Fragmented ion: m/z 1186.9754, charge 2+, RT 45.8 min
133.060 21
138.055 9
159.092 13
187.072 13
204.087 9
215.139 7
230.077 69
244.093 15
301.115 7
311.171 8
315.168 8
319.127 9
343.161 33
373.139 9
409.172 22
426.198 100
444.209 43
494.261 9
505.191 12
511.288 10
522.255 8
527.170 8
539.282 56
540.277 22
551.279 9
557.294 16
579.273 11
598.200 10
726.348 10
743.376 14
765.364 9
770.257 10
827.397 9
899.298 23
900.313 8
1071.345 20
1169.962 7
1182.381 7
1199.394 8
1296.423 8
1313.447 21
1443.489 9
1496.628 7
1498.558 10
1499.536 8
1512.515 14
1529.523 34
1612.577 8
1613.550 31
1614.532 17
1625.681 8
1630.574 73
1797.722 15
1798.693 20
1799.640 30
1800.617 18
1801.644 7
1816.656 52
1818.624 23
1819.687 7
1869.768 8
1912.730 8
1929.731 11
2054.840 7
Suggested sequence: DNLTLWTSENQGDEGDAGEGEN with a sodium ion in place of a proton (+21.982 Da) (unlocalised) (90%)
Source protein: 14-3-3 protein beta/alpha (YWHAB, P31946); Position in protein: 225-246; Protein's organism: Homo sapiens; Measured neutral mass: 2371.936 Da
Annotated peaks:
y1	133.060
y3	319.127
y5	505.191
y8	770.257
y9	899.298
y11	1071.345
y12	1199.394
y13	1313.447
y15	1529.523
y16	1630.574
y17	1816.656
y18	1929.731
b2	230.077
b3	343.161
b4	444.209
b5	557.294
b6	743.376
b16	1797.722
b19	2054.840
y2-H2O	244.093
y3-H2O	301.115
y12-NH3	1182.381
y13-NH3	1296.423
y15-NH3	1512.515
y16-H2O	1612.577
y16-NH3	1613.550
y17-NH3	1799.640
y18-NH3	1912.730
b4-H2O	426.198
b5-H2O	539.282
b6-NH3	726.348
b7-NH3	827.397
a3	315.168
internal EG	187.072
internal LT	215.139
immonium W	159.092

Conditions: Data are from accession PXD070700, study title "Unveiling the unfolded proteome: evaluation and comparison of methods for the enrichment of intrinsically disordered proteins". The sample originates from Homo sapiens. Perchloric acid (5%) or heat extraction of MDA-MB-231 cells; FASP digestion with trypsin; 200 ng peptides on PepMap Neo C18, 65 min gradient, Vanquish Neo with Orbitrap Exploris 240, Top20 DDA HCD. Proteolysis: trypsin. Instrument used: Orbitrap Exploris 240. Fragmentation used: HCD.